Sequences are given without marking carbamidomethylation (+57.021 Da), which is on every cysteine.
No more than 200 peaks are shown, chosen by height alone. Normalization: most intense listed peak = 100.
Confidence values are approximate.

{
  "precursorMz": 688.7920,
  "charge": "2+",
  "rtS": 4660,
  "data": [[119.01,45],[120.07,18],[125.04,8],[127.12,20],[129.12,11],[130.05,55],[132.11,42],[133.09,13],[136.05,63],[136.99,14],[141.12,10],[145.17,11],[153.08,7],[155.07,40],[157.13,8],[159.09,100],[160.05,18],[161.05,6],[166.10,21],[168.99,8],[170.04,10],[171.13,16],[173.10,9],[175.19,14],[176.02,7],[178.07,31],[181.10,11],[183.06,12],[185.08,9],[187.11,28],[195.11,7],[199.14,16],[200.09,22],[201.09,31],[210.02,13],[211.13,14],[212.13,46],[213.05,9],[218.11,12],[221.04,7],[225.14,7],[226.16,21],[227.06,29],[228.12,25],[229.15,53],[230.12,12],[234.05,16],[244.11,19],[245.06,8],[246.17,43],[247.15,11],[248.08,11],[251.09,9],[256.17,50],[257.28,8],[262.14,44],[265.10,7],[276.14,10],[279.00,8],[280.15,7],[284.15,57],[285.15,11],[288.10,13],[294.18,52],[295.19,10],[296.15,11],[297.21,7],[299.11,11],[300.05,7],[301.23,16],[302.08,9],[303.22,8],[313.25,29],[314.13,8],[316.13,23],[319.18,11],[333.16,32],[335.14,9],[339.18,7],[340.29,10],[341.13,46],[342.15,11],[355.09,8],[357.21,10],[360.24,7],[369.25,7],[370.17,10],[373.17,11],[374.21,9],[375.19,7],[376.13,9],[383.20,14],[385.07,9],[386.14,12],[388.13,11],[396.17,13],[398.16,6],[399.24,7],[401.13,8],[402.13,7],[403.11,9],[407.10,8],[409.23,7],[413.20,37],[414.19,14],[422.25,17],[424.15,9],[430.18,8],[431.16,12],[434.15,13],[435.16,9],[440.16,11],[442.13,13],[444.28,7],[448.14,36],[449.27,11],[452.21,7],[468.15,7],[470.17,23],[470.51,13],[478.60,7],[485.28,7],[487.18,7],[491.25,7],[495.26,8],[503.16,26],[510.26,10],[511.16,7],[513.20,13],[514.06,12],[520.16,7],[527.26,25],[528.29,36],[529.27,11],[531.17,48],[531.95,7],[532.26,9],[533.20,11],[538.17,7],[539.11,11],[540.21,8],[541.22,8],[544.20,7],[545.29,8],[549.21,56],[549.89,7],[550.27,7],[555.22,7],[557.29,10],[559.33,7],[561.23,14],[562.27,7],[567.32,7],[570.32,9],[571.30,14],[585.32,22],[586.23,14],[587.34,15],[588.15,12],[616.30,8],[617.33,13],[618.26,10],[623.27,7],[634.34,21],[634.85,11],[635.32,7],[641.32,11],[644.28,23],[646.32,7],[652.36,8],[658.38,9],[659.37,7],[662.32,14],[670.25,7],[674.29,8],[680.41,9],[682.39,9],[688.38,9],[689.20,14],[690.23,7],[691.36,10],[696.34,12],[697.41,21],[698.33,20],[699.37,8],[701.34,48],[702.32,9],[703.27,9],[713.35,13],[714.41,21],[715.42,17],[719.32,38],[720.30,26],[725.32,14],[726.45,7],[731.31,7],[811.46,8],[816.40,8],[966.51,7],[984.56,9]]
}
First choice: TCGDDIGPWENL
Probability correct: 99%
Other contenders: none found
Elemental formula: C58H85N15O22S | Mass error: -1.4 ppm | Explained intensity: 19% | Cleavage: one end was not made by the enzyme | Order not shown by the fragments: T1-C2
Explained peaks: y1 (132.11); imm W (159.09); a2 (234.05); b2-H2O (244.11); y2 (246.17); b2 (262.14); b3 (319.18); y3 (375.19); b4 (434.15); b5-H2O (531.17); b5 (549.21); y4 (561.23); y4 isotope (562.27); y5-NH3 (641.32); b6-H2O (644.28); y5 (658.38); b6 (662.32); b7-H2O (701.34); b7-H2O isotope (702.32); y6 (715.42); b7 (719.32); b8 (816.40)

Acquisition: The peptides come from proteins digested with trypsin. Peptides were fragmented with HCD. Fragment tolerance: 0.5 m/z.